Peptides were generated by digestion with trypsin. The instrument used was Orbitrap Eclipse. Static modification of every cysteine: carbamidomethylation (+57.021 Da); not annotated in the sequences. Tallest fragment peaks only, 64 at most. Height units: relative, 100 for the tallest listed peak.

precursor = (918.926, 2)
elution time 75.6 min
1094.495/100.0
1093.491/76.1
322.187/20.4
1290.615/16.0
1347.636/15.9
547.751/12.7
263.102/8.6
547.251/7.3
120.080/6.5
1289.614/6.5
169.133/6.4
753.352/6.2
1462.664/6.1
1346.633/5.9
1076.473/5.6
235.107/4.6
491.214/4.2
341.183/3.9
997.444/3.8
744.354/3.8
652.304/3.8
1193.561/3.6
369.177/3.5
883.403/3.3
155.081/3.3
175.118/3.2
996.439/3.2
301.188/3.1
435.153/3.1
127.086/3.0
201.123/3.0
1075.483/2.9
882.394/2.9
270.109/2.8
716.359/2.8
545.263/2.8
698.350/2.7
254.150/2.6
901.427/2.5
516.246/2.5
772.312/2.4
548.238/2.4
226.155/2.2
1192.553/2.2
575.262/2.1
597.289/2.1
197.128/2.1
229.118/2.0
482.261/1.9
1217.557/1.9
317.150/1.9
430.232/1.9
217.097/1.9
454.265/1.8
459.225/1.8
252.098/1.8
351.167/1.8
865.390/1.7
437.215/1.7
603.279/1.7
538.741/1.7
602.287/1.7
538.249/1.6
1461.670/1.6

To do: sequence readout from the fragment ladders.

For the precursor at m/z 918.926 in charge state 2+, the neutral mass is 1835.837 Da.

y series, read from the C-terminus, beginning at water plus a proton (19.018):
y1 175.118: +156.100 = R
y2 322.187: +147.069 = F
y3 437.215: +115.028 = D
y5 652.304: +215.089 = a mass that would fit N + T, or Q + S
y6 753.352: +101.048 = T
y7 882.394: +129.042 = E
y8 996.439: +114.045 = N
y9 1093.491: +97.052 = P
y10 1192.553: +99.062 = V
y11 1289.614: +97.061 = P
y12 1346.633: +57.019 = G
y13 1461.670: +115.037 = D
From: last y ion; to: whole peptide (MH+); difference: 375.17 = a stretch of undetermined residues

The b series goes from the N-terminus, and its starting value is a proton (1.007):
b2 263.102: +262.095 = a mass that would fit D + F, or M + M
b4 491.214: +228.112 = a mass that would fit D + L/I, or E + V, or M + P
b5 548.238: +57.024 = G
b7 744.354: +196.116 = a mass that would fit P + V

Between the cleavages of b 263.102 and y 1461.670, by the precursor mass: 113.08 = L/I

That gives [gap 262.095]LDGPVPNET[gap 215.089]DFR; these steps do not settle the rest. Any L could be I.

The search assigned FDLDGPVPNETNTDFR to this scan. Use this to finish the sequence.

262.095 = FD (calculated 262.095)
215.089 = NT (calculated 215.091)
The peptide's calculated mass is 1835.833 Da.

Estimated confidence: confident, 99%
Interpreted peaks: {"immonium F": 120.080, "internal GP-CO": 127.086, "internal GP": 155.081, "internal PV-CO": 169.133, "y1+": 175.118, "internal PV": 197.128, "internal DL-CO": 201.123, "internal DL": 229.118, "a2+": 235.107, "internal GPV": 254.150, "b2+": 263.102, "internal DGP": 270.109, "y2+": 322.187, "internal DGPV": 369.177, "y3+": 437.215, "b4+": 491.214, "y9-H2O++": 538.249, "y9-NH3++": 538.741, "y9++": 547.251, "b5+": 548.238, "y5+": 652.304, "a7+": 716.359, "b7+": 744.354, "y6+": 753.352, "y7+": 882.394, "y8+": 996.439, "y8+ M+1": 997.444, "y9-H2O+": 1075.483, "y9-NH3+": 1076.473, "y9+": 1093.491, "y9+ M+1": 1094.495, "y10+": 1192.553, "y11+": 1289.614, "y12+": 1346.633, "y13+": 1461.670}